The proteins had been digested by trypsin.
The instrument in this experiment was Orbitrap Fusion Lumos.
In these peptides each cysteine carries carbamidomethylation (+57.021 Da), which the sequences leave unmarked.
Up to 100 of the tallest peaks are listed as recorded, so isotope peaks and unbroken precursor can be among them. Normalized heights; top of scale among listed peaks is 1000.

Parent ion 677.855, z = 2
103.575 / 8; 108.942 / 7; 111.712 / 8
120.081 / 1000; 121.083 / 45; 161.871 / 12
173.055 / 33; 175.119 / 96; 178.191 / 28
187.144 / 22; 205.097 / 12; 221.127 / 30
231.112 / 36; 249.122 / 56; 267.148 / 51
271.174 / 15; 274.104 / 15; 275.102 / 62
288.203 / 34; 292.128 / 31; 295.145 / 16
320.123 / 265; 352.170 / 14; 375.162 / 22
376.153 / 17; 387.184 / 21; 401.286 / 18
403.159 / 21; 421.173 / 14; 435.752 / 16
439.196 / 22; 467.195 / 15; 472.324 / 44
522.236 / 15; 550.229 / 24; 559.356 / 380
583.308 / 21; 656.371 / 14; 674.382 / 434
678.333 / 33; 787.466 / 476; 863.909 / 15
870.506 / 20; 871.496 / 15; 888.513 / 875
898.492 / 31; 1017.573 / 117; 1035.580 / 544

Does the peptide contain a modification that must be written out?
No reportable modification.

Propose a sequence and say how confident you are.
1. DGFFTLDSALLR, probability 99%

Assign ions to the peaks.
y1 175.119, y2 288.203, y3 401.286, y4 472.324, y5 559.356, y6 674.382, y7 787.466, y8 888.513, y9 1035.580, b2 173.055, b3 320.123, b4 467.195, y2-NH3 271.174, y6-H2O 656.371, y8-H2O 870.506, y8-H2O²⁺ 435.752, y9-H2O 1017.573, b5-H2O 550.229, a3 292.128, a4 439.196, int. GF 205.097, int. FT-CO 221.127, int. FT-H2O 231.112, int. FT 249.122, int. FF-CO 267.148, int. DSA 274.104, int. FF 295.145, int. LDSA 387.184, F immonium 120.081, F immonium isotope 121.083

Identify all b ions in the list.
b2, b3 and b4.

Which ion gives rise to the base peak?
The m/z 120.081 peak is F immonium, meaning the immonium ion of phenylalanine.

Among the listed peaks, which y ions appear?
y1, y2, y3, y4, y5, y6, y7, y8 and y9.